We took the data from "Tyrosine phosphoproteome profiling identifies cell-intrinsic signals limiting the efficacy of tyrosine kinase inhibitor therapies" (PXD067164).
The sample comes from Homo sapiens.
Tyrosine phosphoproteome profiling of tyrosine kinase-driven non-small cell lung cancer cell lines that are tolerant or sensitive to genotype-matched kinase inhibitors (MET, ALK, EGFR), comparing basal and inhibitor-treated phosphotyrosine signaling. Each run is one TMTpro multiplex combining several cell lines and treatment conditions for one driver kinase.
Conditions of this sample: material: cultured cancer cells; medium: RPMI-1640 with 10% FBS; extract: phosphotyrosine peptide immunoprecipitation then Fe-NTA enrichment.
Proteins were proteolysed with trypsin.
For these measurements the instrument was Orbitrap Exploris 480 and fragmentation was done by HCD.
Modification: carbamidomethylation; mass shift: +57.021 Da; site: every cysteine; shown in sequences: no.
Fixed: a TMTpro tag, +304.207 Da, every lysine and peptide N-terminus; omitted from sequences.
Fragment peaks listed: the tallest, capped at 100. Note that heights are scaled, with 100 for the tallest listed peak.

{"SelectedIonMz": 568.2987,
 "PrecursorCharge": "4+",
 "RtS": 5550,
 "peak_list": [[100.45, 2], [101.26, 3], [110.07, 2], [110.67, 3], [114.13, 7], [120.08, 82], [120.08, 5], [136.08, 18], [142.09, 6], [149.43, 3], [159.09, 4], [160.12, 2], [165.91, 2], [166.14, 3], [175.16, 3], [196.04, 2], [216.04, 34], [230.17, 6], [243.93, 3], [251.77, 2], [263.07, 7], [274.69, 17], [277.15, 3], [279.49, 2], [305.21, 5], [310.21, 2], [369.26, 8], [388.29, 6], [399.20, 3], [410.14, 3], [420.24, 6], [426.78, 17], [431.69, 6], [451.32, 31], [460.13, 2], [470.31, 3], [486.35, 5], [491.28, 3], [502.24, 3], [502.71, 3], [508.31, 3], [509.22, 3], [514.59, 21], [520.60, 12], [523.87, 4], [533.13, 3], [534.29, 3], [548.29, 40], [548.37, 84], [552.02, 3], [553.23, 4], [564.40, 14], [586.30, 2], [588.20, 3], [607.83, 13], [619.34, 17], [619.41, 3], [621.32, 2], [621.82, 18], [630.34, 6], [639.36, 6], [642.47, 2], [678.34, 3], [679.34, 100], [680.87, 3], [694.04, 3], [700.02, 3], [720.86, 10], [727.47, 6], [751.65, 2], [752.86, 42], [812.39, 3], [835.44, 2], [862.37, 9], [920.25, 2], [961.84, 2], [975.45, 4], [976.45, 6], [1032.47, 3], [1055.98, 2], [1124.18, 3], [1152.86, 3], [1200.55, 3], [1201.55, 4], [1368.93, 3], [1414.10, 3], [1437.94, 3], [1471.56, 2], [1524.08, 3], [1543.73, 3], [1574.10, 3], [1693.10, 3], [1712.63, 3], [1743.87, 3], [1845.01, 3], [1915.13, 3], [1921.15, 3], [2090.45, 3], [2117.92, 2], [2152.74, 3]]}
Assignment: KDY[Phospho]FDM[Oxidation]FAPK
Posterior probability: 99%
Formula: C84[13C]21H160N15[15N]6O29PS | Monoisotopic mass: 2269.1676 Da | Explained intensity: 60% | Cleavages seen: 9 of 9 | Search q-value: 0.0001 | Neutral mass: 2269.166 Da
What each peak is: 120.08 [Imm-F], 136.08 [Imm-Y], 216.04 [Imm-Y(ph)], 263.07 [DM[Oxidation] internal], 274.69 [y2^2], 305.21 [whole tag], 310.21 [y3^2], 369.26 [b1^2], 410.14 [FDM[Oxidation] internal], 426.78 [b2^2], 451.32 [y1], 548.29 [b3^2], 548.37 [y2], 619.41 [y3], 621.82 [b4^2], 679.34 [b5^2], 752.86 [b6^2]